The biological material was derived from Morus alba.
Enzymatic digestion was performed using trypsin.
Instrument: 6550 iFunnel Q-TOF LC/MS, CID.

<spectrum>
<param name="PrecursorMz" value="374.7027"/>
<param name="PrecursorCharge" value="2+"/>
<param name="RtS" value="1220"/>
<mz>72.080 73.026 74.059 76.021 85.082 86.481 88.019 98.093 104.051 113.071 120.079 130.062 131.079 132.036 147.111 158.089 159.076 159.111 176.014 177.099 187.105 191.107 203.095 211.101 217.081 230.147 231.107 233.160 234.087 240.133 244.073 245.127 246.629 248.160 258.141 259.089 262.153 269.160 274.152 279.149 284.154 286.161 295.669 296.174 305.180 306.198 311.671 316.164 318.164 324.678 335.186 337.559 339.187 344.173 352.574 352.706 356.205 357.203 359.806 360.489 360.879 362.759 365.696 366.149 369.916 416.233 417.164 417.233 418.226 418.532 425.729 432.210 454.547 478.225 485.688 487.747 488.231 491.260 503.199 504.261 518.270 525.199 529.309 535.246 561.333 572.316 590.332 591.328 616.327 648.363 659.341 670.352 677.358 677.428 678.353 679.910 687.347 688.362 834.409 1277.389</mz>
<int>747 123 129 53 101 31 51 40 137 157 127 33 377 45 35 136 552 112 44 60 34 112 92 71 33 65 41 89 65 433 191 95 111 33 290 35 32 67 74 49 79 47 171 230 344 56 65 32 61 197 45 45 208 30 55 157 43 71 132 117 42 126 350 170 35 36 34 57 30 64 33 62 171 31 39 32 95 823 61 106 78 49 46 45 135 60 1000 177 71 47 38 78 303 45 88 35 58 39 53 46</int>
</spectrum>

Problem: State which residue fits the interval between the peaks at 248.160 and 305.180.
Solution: The distance between the peaks is 57.020, which fits the residue mass of glycine (G), 57.021.

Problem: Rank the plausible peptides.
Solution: ASVWGTK (confident, 99%)

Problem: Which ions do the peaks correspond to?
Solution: y1 +K = 147.111 | y2 +T = 248.160 | y3 +G = 305.180 | y4 +W = 491.260 | y5 +V = 590.332 | y5++ = 295.669 | y6 +S = 677.358 | y6++ = 339.187 | b2 +AS = 159.076 | b3 +V = 258.141 | y5-H2O = 572.316 | y6-H2O = 659.341 | b3-H2O = 240.133 | a2 = 131.079 | a3 = 230.147 | prec-H2O++ = 365.696 | imm V = 72.080 | imm T = 74.059

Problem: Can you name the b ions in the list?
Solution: b2 and b3.

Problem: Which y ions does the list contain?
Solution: y1, y2, y3, y4, y5 and y6.